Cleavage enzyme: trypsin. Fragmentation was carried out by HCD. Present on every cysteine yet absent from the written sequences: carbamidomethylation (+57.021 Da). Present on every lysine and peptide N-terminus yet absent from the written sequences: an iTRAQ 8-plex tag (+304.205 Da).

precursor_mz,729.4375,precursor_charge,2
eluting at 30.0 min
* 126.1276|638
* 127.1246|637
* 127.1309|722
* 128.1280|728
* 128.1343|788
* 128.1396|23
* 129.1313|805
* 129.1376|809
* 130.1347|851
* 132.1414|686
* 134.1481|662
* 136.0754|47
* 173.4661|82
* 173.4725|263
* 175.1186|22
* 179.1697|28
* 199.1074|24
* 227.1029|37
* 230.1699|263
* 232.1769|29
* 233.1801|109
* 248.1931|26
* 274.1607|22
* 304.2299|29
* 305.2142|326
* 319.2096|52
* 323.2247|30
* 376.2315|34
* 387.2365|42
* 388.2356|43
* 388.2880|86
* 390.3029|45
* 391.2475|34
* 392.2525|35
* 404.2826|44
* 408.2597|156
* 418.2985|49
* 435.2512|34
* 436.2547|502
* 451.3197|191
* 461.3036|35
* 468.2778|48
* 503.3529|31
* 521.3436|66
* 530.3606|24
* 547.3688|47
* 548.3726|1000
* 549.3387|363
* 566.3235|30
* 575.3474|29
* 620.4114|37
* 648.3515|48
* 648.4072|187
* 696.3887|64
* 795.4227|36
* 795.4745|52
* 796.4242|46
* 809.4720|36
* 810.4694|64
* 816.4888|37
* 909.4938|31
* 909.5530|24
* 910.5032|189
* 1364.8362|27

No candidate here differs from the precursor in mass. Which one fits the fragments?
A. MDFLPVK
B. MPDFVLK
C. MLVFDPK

Candidate C. Matches (b and y ions) = 2 for A, 4 for B and 8 for C.

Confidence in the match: near certain
Marked peaks:
ion	m/z
y1	451.3197
y2	548.3726
y4	810.4694
b1	436.2547
b2	549.3387
b3	648.4072
b4	795.4745
b5	910.5032
y2-H2O	530.3606
a1	408.2597
a2	521.3436
a3	620.4114
intact tag	305.2142